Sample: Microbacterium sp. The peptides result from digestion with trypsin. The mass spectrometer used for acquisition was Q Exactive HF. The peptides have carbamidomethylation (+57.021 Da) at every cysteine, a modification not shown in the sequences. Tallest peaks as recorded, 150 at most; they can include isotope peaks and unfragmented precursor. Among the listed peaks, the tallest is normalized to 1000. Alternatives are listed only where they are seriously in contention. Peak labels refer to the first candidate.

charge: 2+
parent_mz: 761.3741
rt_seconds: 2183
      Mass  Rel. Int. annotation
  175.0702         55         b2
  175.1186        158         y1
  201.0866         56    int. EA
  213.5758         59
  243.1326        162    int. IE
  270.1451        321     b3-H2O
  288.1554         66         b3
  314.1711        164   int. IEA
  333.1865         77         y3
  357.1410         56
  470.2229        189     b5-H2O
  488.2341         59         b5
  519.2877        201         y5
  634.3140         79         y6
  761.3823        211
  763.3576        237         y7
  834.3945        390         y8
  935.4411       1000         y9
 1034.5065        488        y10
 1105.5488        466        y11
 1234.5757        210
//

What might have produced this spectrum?
1) SSIEAVTAEDSVSAR, 99%

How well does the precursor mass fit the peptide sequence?
The deviation from the calculated m/z of 761.3732 is +1.2 ppm.

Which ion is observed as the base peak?
Ion y9 is the peak at m/z 935.4411: the last 9 residues (TAEDSVSAR), charge 1+.

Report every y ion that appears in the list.
y1, y3, y5, y6, y7, y8, y9, y10 and y11.

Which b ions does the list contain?
b2, b3 and b5.